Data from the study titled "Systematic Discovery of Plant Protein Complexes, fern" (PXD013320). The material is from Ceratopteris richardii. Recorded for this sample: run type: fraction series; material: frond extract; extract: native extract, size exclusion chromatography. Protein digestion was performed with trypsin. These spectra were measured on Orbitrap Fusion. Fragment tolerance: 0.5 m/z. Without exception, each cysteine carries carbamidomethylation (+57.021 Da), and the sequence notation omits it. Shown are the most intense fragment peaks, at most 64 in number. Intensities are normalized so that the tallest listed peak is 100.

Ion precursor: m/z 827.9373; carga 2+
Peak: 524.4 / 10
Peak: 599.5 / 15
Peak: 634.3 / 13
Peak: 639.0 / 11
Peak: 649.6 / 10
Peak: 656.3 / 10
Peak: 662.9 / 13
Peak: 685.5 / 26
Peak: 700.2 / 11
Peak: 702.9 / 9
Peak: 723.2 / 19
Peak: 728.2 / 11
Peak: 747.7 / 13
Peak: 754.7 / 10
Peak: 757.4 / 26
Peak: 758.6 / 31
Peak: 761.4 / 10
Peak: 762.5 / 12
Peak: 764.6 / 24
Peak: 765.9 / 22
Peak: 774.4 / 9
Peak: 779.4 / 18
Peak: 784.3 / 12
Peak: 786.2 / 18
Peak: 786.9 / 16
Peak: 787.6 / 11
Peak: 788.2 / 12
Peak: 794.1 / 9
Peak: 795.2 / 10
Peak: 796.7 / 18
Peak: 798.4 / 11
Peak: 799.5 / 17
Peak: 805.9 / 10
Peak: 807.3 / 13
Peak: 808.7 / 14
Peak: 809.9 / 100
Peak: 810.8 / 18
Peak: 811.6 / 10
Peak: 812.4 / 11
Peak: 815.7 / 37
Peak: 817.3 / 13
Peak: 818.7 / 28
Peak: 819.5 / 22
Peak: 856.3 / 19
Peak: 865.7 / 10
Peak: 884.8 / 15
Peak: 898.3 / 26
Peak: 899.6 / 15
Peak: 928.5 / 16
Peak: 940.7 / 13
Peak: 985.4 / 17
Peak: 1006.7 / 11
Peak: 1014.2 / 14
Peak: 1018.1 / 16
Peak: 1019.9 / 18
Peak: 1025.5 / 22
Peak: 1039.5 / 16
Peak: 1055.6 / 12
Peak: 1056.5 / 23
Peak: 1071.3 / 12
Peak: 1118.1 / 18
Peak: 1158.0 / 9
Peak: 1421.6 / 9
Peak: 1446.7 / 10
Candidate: AEEAAQQAVSAPLIEK [highly likely, 90%]
Modifications: none
Chemical formula: C71H119N19O26
Share of listed intensity explained: 19%
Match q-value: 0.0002
Source protein: Uncharacterized protein (KP509_27G011800, A0A8T2RDW1)
Precursor neutral mass: 1653.860 Da
What each peak is: 818.7 [precursor-H2O^2] | 898.3 [b9] | 757.4 [y7] | 1056.5 [b11] | 856.3 [y8] | 985.4 [b10] | 799.5 [b8] | 599.5 [y5] | 1055.6 [y10] | 728.2 [b7] | 700.2 [a7]